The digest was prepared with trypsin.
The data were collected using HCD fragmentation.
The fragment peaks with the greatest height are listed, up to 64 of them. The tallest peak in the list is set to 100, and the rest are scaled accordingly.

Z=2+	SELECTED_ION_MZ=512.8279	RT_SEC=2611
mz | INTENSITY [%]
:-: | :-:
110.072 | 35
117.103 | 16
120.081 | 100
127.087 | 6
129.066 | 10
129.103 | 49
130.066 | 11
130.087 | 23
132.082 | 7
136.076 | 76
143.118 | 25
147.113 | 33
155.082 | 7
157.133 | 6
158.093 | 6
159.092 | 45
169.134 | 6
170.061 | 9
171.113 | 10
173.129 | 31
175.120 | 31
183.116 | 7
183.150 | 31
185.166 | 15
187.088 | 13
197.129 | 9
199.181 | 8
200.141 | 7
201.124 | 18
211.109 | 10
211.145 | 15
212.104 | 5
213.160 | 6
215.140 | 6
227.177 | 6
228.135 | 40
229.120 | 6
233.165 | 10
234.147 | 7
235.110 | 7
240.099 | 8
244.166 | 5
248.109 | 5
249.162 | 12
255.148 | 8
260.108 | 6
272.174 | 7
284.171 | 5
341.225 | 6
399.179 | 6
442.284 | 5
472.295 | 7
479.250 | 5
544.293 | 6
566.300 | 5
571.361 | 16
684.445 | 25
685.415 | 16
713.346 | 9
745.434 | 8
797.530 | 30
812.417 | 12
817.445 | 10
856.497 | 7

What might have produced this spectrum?
VQIIVISPR
Probability correct: 99%

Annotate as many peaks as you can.
| m/z | ion |
|---|---|
| 158.093 | y1-NH3 |
| 175.120 | y1 |
| 200.141 | a2 |
| 211.109 | b2-NH3 |
| 228.135 | b2 |
| 255.148 | y2-NH3 |
| 272.174 | y2 |
| 341.225 | b3 |
| 472.295 | y4 |
| 571.361 | y5 |
| 684.445 | y6 |
| 797.530 | y7 |

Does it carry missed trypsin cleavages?
Missed sites: 0.

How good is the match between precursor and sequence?
Computed m/z 512.8293, giving -2.7 ppm error.